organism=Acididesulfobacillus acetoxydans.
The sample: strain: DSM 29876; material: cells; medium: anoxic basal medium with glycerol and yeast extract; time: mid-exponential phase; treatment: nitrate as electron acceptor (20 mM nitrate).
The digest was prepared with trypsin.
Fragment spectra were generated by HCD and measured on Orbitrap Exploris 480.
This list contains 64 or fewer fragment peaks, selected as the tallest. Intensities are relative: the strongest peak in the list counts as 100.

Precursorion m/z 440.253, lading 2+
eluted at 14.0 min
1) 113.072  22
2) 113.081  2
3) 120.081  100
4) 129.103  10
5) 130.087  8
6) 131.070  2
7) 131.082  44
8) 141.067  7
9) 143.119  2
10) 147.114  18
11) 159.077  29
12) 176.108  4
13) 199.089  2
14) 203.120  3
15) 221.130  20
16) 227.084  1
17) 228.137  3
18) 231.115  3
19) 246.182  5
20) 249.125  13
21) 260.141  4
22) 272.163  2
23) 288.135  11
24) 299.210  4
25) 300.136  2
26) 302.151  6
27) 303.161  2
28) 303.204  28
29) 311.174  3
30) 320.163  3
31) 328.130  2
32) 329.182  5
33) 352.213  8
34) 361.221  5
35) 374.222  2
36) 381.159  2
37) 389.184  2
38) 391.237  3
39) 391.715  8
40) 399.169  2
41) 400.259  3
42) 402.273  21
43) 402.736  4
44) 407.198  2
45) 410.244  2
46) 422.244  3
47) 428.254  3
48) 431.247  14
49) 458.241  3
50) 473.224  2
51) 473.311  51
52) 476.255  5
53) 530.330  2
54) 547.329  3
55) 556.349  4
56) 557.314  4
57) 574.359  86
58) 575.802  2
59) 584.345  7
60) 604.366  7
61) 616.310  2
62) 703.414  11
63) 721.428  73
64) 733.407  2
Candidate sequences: {"GTFTAVGVK": 0.99}
Chemical formula: C40H66N10O12; Source protein: Chaperonin GroEL (groEL, A0A8S0XW11); Species: Acididesulfobacillus acetoxydans; Stretches of unproven order: G1-T2
What each peak is:
120.081: imm. F
574.359: y6
721.428: y7
473.311: y5
131.082: a2
159.077: b2
303.204: y3
402.273: y4
221.130: int. TF-CO
147.114: y1
431.247: precursor-H2O++
249.125: int. TF
703.414: y7-H2O
288.135: b3-H2O
129.103: y1-H2O
352.213: y7-H2O++
130.087: y1-NH3
141.067: b2-H2O
302.151: int. FTA-H2O
361.221: y7++
329.182: int. TAVG
246.182: y2
402.736: y8-H2O++
556.349: y6-H2O
231.115: int. TF-H2O
320.163: int. FTA
228.137: int. AVG
272.163: int. TAV
616.310: b7-H2O
407.198: b4
389.184: b4-H2O